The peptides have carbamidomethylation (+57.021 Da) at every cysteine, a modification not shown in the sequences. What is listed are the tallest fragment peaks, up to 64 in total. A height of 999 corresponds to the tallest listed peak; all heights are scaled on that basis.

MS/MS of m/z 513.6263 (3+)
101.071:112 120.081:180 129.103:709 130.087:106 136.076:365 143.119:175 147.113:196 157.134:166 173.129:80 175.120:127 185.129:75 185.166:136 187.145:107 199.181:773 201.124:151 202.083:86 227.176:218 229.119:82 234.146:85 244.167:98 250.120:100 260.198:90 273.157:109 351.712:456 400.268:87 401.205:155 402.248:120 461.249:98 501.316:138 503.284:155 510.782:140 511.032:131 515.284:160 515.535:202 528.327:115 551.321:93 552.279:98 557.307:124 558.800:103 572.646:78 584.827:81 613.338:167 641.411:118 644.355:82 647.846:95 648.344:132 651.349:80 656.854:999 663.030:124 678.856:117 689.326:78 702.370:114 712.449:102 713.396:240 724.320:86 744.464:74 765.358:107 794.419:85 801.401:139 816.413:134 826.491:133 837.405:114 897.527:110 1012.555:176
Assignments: 101.07 = Q immonium, 129.10 = y(1)-H2O, 130.09 = y(1)-NH3, 147.11 = y(1), 199.18 = a(2), 202.08 = int SGG, 227.18 = b(2), 244.17 = y(2), 400.27 = y(3), 528.33 = y(4), 584.83 = y(11)++, 613.34 = y(12)++, 641.41 = y(5), 647.85 = y(13)-H2O++, 648.34 = y(13)-H2O++ isotope, 656.85 = y(13)++, 712.45 = y(6), 826.49 = y(7), 897.53 = y(8), 1012.56 = y(9)
Candidate: ILSGGVDANALQRPK
Certainty: 99%
Lower-ranked matches: nothing close
Modified residues: none
Monoisotopic mass: 1537.8576 Da
Precursor error: -0.4 ppm
Intensity explained: 44%
Backbone bonds with an ion: 12 of 14
Order not shown by the fragments: G5-V6

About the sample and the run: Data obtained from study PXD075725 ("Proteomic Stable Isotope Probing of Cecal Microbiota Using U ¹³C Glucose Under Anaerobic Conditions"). Sample conditions: organism: mouse cecal microbiota; treatment: 100% U-13C glucose labelling; medium: deoxygenated M9 medium with 0.3 g/L sodium thioglycolate; setting: anaerobic incubation. Peptides were generated by digestion with trypsin. Note that the data were acquired on Orbitrap Fusion Lumos with HCD fragmentation.